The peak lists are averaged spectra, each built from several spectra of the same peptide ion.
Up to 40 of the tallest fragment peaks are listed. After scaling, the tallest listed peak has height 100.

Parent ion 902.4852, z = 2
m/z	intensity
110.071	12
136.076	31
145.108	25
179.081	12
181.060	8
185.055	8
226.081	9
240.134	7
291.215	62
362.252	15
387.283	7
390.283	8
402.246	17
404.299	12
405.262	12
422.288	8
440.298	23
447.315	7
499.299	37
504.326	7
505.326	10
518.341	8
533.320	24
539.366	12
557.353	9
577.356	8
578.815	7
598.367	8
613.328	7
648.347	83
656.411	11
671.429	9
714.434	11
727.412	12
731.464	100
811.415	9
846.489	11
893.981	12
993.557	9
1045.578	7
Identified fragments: 731.464 y5; 648.347 b4; 136.076 imm. Y; 145.108 cleaved tag; 533.320 b3; 405.262 b2; 846.489 y6; 714.434 y5-NH3; 505.326 a3; 557.353 GNLK[iTRAQ4plex] internal; 993.557 y7; 811.415 b5; 447.315 y2; 578.815 y8++
Matches: {"[iTRAQ4plex]-FLQDYFDGNLK[iTRAQ4plex]R": 0.99}
Modifications: an iTRAQ 4-plex tag on the N-terminus and an iTRAQ 4-plex tag on K11
Bond coverage: 7 of 11

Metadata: Sample source (organism): Plasmodium falciparum. Fragmentation by HCD.